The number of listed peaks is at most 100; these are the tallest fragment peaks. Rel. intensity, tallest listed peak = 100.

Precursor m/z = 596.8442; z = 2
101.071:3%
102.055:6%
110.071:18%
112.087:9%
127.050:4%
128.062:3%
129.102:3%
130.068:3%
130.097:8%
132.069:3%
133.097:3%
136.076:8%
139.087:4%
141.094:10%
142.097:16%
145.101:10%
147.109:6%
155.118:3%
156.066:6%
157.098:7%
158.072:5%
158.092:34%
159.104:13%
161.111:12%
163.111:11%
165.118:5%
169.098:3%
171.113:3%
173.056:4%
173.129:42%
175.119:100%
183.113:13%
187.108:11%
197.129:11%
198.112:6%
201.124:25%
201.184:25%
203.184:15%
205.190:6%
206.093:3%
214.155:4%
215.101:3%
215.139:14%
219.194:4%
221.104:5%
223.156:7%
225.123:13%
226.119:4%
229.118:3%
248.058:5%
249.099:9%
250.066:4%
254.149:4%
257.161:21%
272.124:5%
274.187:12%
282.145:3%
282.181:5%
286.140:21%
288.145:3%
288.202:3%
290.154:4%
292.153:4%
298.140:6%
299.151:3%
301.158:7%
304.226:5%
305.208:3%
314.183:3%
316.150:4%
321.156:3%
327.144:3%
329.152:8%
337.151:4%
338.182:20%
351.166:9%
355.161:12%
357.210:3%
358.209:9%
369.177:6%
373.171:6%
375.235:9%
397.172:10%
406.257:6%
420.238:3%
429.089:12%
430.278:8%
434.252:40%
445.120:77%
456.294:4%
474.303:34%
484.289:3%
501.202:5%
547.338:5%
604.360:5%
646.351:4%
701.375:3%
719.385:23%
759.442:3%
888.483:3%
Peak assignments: 175.119 [y1+]; 274.187 [y2+]; 375.235 [y3+]; 474.303 [y4+]; 646.351 [y6+]; 759.442 [y7+]; 434.252 [b1+]; 547.338 [b2+]; 604.360 [b3+]; 719.385 [b4+]; 158.092 [y1-NH3+]; 257.161 [y2-NH3+]; 358.209 [y3-NH3+]; 456.294 [y4-H2O+]; 701.375 [b4-H2O+]; 406.257 [a1+]; 272.124 [int GDV]; 286.140 [int LGD]; 298.140 [int DVT-H2O]; 316.150 [int DVT]; 373.171 [int GDVT]; 102.055 [immonium E]; 112.087 [immonium R-NH3]; 305.208 [cleaved tag]
Top candidate: [+304.2054]-ELGDVTVR, very strong, 99%
Modified residues: an iTRAQ 8-plex tag on the N-terminus | Chemical formula: C44[13C]7H89N14[15N]O17 | Matched intensity: 37% | Protein match: Roundabout guidance receptor 2 (Robo2, A0ABK0LCL0) | Location: 633-640 | Neutral mass: 1191.674 Da

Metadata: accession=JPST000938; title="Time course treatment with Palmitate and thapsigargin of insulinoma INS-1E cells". Sample: Rattus rattus. The digest was prepared with trypsin. Note that the data were acquired on LTQ Orbitrap Velos with HCD fragmentation.